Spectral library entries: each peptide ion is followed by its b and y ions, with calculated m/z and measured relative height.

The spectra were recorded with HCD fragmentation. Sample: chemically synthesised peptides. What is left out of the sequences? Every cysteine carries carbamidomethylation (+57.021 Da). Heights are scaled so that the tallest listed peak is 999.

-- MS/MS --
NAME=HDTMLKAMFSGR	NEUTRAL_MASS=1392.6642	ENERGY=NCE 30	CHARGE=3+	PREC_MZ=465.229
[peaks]
• [175.12,130] [y(1)]
• [232.14,30] [y(2)]
• [253.09,280] [b(2)]
• [299.14,20] [y(5)²⁺]
• [319.17,200] [y(3)]
• [354.14,160] [b(3)]
• [363.68,30] [b(6)²⁺]
• [398.71,120] [y(7)²⁺]
• [399.20,300] [b(7)²⁺]
• [455.25,20] [y(8)²⁺]
• [466.24,719] [y(4)]
• [485.18,370] [b(4)]
• [520.77,20] [y(9)²⁺]
• [571.30,110] [y(10)²⁺]
• [597.28,769] [y(5)]
• [598.27,549] [b(5)]
• [628.81,150] [y(11)²⁺]
• [668.32,999] [y(6)]
• [726.36,60] [b(6)]
• [796.41,200] [y(7)]
• [797.40,70] [b(7)]
• [909.50,50] [y(8)]

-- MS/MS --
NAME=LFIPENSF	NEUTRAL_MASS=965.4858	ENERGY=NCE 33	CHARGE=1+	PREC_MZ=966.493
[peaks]
• [253.12,60] [y(2)]
• [261.16,320] [b(2)]
• [367.16,130] [y(3)]
• [496.20,40] [y(4)]
• [593.26,999] [y(5)]
• [706.34,70] [y(6)]

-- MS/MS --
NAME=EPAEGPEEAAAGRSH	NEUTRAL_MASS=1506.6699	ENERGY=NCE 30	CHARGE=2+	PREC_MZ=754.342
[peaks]
• [156.08,300] [y(1)]
• [227.10,250] [b(2)]
• [427.18,200] [b(4)]
• [456.23,410] [y(4)]
• [484.20,180] [b(5)]
• [512.74,360] [y(10)²⁺]
• [527.27,400] [y(5)]
• [541.25,529] [y(11)²⁺]
• [598.31,460] [y(6)]
• [605.78,230] [y(12)²⁺]
• [641.29,200] [y(13)²⁺]
• [669.34,579] [y(7)]
• [689.82,500] [y(14)²⁺]
• [798.39,340] [y(8)]
• [1024.48,749] [y(10)]
• [1081.50,999] [y(11)]
• [1210.54,250] [y(12)]
• [1281.58,200] [y(13)]

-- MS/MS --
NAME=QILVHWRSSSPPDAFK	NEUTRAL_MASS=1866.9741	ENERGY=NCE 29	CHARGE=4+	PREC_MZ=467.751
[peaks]
• [147.11,437] [y(1)]
• [183.11,47] [y(3)²⁺]
• [242.15,47] [b(2)]
• [289.15,31] [y(5)²⁺]
• [294.18,203] [y(2)]
• [337.68,312] [y(6)²⁺]
• [355.23,47] [b(3)]
• [365.22,375] [y(3)]
• [472.23,312] [y(12)³⁺]
• [480.25,421] [y(4)]
• [505.26,94] [y(13)³⁺]
• [542.95,156] [y(14)³⁺]
• [546.28,156] [y(10)²⁺]
• [577.30,999] [y(5)]
• [580.65,78] [y(15)³⁺]
• [597.82,172] [b(10)²⁺]
• [639.32,359] [y(11)²⁺]
• [674.35,172] [y(6)]
• [707.85,281] [y(12)²⁺]
• [752.39,31] [b(13)²⁺]
• [757.38,109] [y(13)²⁺]

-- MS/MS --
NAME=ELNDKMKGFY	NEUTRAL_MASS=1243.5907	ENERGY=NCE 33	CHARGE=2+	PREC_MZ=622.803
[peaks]
• [182.08,999] [y(1)]
• [243.13,290] [b(2)]
• [329.15,470] [y(2)]
• [357.18,40] [b(3)]
• [386.17,50] [y(3)]
• [387.20,80] [y(6)²⁺]
• [444.72,160] [y(7)²⁺]
• [458.73,30] [b(8)²⁺]
• [472.20,110] [b(4)]
• [501.74,619] [y(8)²⁺]
• [514.27,649] [y(4)]
• [532.27,220] [b(9)²⁺]
• [558.28,440] [y(9)²⁺]
• [600.30,110] [b(5)]
• [645.31,569] [y(5)]
• [731.34,210] [b(6)]
• [773.40,490] [y(6)]
• [859.43,90] [b(7)]
• [888.43,420] [y(7)]
• [916.46,150] [b(8)]
• [1002.47,709] [y(8)]
• [1063.52,100] [b(9)]
• [1115.56,30] [y(9)]

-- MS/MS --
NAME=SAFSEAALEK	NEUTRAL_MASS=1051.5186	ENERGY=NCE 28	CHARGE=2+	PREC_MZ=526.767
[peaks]
• [147.11,50] [y(1)]
• [159.08,430] [b(2)]
• [276.16,60] [y(2)]
• [306.14,120] [b(3)]
• [389.24,80] [y(3)]
• [393.18,30] [b(4)]
• [447.73,470] [y(8)²⁺]
• [460.28,90] [y(4)]
• [531.31,220] [y(5)]
• [660.36,340] [y(6)]
• [747.39,999] [y(7)]
• [894.46,849] [y(8)]
• [965.49,30] [y(9)]

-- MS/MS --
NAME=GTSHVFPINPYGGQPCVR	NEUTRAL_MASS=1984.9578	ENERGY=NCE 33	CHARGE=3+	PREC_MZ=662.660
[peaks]
• [175.12,100] [y(1)]
• [266.14,30] [y(4)²⁺]
• [274.19,20] [y(2)]
• [315.16,20] [b(6)²⁺]
• [363.68,160] [b(7)²⁺]
• [383.17,90] [b(4)]
• [434.22,20] [y(3)]
• [468.72,20] [y(8)²⁺]
• [477.25,50] [b(9)²⁺]
• [482.24,270] [b(5)]
• [517.25,180] [y(9)²⁺]
• [525.77,30] [b(10)²⁺]
• [531.27,410] [y(4)]
• [607.30,70] [b(11)²⁺]
• [629.30,480] [b(6)]
• [659.33,40] [y(5)]
• [716.35,170] [y(6)]
• [726.36,60] [b(7)]
• [728.35,10] [b(14)²⁺]
• [773.37,999] [y(7)]
• [839.44,160] [b(8)]
• [936.44,340] [y(8)]
• [953.48,280] [b(9)]
• [1033.49,400] [y(9)]
• [1147.53,40] [y(10)]

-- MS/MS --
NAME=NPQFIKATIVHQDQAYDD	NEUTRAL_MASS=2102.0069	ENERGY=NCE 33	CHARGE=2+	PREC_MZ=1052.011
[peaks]
• [212.10,160] [b(2)]
• [340.16,999] [b(3)]
• [487.23,699] [b(4)]
• [600.31,320] [b(5)]
• [611.23,140] [y(5)]
• [746.90,190] [b(13)²⁺]
• [799.45,210] [b(7)]
• [810.93,380] [b(14)²⁺]
• [846.45,300] [b(15)²⁺]
• [946.46,160] [y(16)²⁺]
• [985.49,310] [b(17)²⁺]
• [991.38,669] [y(8)]
• [1090.44,220] [y(9)]
• [1112.65,240] [b(10)]
• [1375.61,340] [y(12)]
• [1503.71,310] [y(13)]

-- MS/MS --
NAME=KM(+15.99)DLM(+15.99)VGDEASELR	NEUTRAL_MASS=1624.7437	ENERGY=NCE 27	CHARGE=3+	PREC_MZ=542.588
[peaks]
• [175.12,70] [y(1)]
• [252.64,30] [y(4)²⁺]
• [276.14,30] [b(2)]
• [288.16,40] [y(5)²⁺]
• [288.20,210] [y(2)]
• [326.15,619] [b(5)²⁺]
• [352.68,20] [y(6)²⁺]
• [375.68,100] [b(6)²⁺]
• [391.16,40] [b(3)]
• [404.19,120] [b(7)²⁺]
• [410.20,20] [y(7)²⁺]
• [417.25,160] [y(3)]
• [438.71,20] [y(8)²⁺]
• [461.70,160] [b(8)²⁺]
• [488.24,70] [y(9)²⁺]
• [504.28,989] [y(4)]
• [526.23,120] [b(9)²⁺]
• [561.74,60] [b(10)²⁺]
• [575.31,909] [y(5)]
• [605.26,20] [b(11)²⁺]
• [651.28,999] [b(5)]
• [704.36,400] [y(6)]
• [750.35,240] [b(6)]
• [807.37,140] [b(7)]
• [819.38,529] [y(7)]
• [876.41,519] [y(8)]
• [922.40,180] [b(8)]
• [975.47,130] [y(9)]
• [1051.44,80] [b(9)]
• [1122.48,10] [b(10)]

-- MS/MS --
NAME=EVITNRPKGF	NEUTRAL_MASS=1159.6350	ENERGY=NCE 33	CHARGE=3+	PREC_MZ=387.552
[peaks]
• [166.09,477] [y(1)]
• [223.11,272] [y(2)]
• [229.12,34] [b(2)]
• [351.20,57] [y(3)]
• [359.70,136] [y(6)²⁺]
• [410.23,999] [y(7)²⁺]
• [448.26,148] [y(4)]
• [466.77,238] [y(8)²⁺]
• [604.36,148] [y(5)]
• [718.40,568] [y(6)]
• [819.45,874] [y(7)]

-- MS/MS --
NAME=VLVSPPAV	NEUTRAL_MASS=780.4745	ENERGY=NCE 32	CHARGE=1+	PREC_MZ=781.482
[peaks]
• [213.16,50] [b(2)]
• [286.18,150] [y(3)]
• [312.23,20] [b(3)]
• [383.23,999] [y(4)]
• [399.26,20] [b(4)]
• [470.26,100] [y(5)]
• [496.31,20] [b(5)]
• [664.40,10] [b(7)]

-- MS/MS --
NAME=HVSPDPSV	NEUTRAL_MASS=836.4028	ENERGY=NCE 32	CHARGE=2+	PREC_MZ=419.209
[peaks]
• [118.09,210] [y(1)]
• [205.12,100] [y(2)]
• [237.13,579] [b(2)]
• [268.63,20] [b(5)²⁺]
• [302.17,120] [y(3)]
• [317.15,30] [b(6)²⁺]
• [324.17,250] [b(3)]
• [421.22,20] [b(4)]
• [536.25,999] [b(5)]
• [633.30,20] [b(6)]
• [720.33,50] [b(7)]

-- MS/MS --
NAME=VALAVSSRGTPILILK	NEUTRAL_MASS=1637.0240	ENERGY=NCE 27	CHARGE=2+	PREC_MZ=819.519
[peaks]
• [147.11,450] [y(1)]
• [171.11,100] [b(2)]
• [260.20,909] [y(2)]
• [284.20,160] [b(3)]
• [355.23,180] [b(4)]
• [373.28,370] [y(3)]
• [454.30,100] [b(5)]
• [471.77,100] [b(10)²⁺]
• [486.36,220] [y(4)]
• [520.30,190] [b(11)²⁺]
• [576.84,649] [b(12)²⁺]
• [633.38,779] [b(13)²⁺]
• [677.92,80] [y(13)²⁺]
• [689.92,290] [b(14)²⁺]
• [696.50,220] [y(6)]
• [734.47,130] [y(14)²⁺]
• [746.47,90] [b(15)²⁺]
• [769.99,90] [y(15)²⁺]
• [784.47,80] [b(8)]
• [841.49,40] [b(9)]
• [854.57,60] [y(8)]
• [942.54,609] [b(10)]
• [1152.67,579] [b(12)]
• [1184.74,90] [y(11)]
• [1265.76,949] [b(13)]
• [1283.80,50] [y(12)]
• [1354.84,70] [y(13)]
• [1378.84,999] [b(14)]
• [1491.93,420] [b(15)]

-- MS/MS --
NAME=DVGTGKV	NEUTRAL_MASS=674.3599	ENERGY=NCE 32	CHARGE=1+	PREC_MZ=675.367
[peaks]
• [215.10,420] [b(2)]
• [246.18,659] [y(2)]
• [272.12,380] [b(3)]
• [303.20,819] [y(3)]
• [373.17,280] [b(4)]
• [404.25,380] [y(4)]
• [430.19,210] [b(5)]
• [461.27,999] [y(5)]
• [558.29,200] [b(6)]
• [560.34,490] [y(6)]